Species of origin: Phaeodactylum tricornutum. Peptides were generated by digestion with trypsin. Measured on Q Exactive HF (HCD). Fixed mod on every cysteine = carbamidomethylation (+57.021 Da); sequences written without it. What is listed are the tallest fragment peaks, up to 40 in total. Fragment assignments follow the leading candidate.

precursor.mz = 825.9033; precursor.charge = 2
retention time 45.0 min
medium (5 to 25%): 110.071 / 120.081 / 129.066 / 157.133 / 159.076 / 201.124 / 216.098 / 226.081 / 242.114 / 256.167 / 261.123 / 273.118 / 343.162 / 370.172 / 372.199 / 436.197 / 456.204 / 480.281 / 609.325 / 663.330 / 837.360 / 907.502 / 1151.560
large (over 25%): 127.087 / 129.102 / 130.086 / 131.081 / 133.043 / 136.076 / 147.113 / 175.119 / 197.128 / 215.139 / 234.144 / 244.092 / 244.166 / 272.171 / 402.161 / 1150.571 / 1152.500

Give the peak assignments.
{"y1 +K": 147.113, "y2 +S": 234.144, "y4 +FV": 480.281, "y5 +E": 609.325, "y10": 1150.571, "b2 +SA": 159.076, "b3 +N": 273.118, "b4 +E": 402.161, "y1-18": 129.102, "y1-17": 130.086, "a2": 131.081, "int NEV": 343.162, "F immonium": 120.081}

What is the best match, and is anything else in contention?
SANEVDQANIEFVSK 0.99

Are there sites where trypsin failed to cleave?
Zero.

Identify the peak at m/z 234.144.
Peak at m/z 234.144, assigned y2: the last 2 residues (SK), charge 1+.